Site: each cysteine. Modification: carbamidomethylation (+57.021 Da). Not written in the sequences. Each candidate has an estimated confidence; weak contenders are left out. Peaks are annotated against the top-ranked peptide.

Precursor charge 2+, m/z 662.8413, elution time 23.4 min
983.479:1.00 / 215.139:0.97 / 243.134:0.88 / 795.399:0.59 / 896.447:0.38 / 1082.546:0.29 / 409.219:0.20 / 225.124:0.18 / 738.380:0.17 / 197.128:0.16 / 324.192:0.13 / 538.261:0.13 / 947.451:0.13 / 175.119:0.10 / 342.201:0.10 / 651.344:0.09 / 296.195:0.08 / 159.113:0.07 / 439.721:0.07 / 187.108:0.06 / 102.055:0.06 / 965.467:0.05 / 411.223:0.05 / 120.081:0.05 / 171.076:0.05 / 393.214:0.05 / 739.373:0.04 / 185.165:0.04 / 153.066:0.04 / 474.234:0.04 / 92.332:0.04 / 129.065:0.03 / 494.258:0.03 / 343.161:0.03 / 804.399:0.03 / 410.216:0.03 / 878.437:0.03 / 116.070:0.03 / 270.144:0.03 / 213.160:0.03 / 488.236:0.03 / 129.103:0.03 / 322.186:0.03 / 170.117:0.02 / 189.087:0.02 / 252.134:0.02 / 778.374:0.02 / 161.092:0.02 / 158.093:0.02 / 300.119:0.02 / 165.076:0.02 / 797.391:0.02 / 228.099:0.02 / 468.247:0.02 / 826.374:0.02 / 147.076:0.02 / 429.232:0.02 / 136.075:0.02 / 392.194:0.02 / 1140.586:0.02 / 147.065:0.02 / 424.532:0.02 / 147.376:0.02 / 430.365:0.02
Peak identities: 102.06 (a1+), 120.08 (immonium F), 158.09 (y1-NH3+), 159.11 (internal-VS-CO), 161.09 (internal-ST-CO), 171.08 (internal-ST-H2O), 175.12 (y1+), 185.17 (internal-LV-CO), 187.11 (internal-VS), 189.09 (internal-ST), 213.16 (internal-LV), 215.14 (a2+), 225.12 (b2-H2O+), 243.13 (b2+), 322.19 (y2+), 324.19 (b3-H2O+), 342.20 (b3+), 392.19 (y3-NH3+), 409.22 (y3+), 411.22 (b4-H2O+), 429.23 (b4+), 439.72 (y8-H2O++), 538.26 (y4+), 651.34 (y5+), 738.38 (y6+), 778.37 (y7-NH3+), 795.40 (y7+), 878.44 (y8-H2O+), 896.45 (y8+), 965.47 (y9-H2O+), 983.48 (y9+), 1082.55 (y10+)
Peptide: ELVSTGSLESFR
Assignment confidence: 0.99
Other contenders: -
Modified residues: none
Chemical formula: C57H93N15O21
Calculated monoisotopic mass: 1323.6670 Da
Precursor mass error: +0.8 ppm
Intensity explained: 84%
Cleavages seen: 10 of 11
Residues whose order the peaks leave open: E1-L2

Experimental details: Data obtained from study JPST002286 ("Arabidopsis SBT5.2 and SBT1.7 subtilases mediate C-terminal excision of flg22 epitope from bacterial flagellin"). Sample conditions: organism: Arabidopsis thaliana; strain: Columbia; material: native 2D gel piece of submerged culture medium; genotype: wild type; medium: B5 liquid medium with 1% sucrose; extract: in-gel Lys-C/trypsin digest. Cleaved with trypsin. Data were collected with HCD fragmentation on Q Exactive.